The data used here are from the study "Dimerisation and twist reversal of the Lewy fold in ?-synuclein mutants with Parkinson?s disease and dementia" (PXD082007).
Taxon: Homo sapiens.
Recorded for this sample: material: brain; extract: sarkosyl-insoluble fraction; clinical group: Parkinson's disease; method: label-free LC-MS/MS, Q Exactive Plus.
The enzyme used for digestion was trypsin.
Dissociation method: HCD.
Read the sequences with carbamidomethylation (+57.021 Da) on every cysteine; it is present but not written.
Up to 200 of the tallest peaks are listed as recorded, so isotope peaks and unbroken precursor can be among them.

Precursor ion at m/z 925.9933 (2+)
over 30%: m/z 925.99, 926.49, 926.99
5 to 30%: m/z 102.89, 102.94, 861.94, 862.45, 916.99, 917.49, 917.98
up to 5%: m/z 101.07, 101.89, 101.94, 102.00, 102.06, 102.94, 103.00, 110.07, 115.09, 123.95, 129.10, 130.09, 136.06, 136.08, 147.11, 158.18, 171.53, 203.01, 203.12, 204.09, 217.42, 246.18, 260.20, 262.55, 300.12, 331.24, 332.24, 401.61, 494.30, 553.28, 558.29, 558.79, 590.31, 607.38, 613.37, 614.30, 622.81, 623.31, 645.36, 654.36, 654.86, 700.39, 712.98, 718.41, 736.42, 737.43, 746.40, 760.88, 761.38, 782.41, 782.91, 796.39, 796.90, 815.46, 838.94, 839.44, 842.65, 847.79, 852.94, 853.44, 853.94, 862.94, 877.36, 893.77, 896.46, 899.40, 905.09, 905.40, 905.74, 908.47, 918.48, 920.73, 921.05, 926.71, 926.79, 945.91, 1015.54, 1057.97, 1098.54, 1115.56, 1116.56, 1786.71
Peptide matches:
1. VMLAERRGSDELYAIK 99%
Elemental formula: C80H135N23O25S | Calculated monoisotopic mass: 1849.9720 Da | Share of listed intensity explained: 80% | Backbone bonds with an ion: 8 of 15 | Protein's organism: Homo sapiens | Order not shown by the fragments: V1-E5, R7-D10
Peak labels: 926.49: precursor++ iso1; 925.99: precursor++; 926.99: precursor++ iso2; 917.49: precursor-NH3++; 917.98: precursor-NH3++ iso1; 916.99: precursor-H2O++; 853.44: b15++ iso1; 1115.56: b10+; 736.42: y6+; 654.36: y11++; 852.94: b15++; 796.39: b14++; 796.90: b14++ iso1; 129.10: y1-H2O+; 558.29: b10++; 918.48: precursor-NH3++ iso2; 147.11: y1+; 622.81: b11++; 760.88: b13++; 737.43: y6+ iso1; 654.86: y11++ iso1; 1116.56: b10+ iso1; 558.79: b10++ iso1; 136.08: Imm-Y; 130.09: y1-NH3+; 607.38: y5+; 853.94: b15++ iso2; 331.24: y3+; 623.31: b11++ iso1; 1098.54: b10-NH3+; 718.41: y6-H2O+; 260.20: y2+; 494.30: y4+; 614.30: b11-NH3++; 102.06: Imm-E; 700.39: b6+; 645.36: y11-H2O++; 203.12: a2+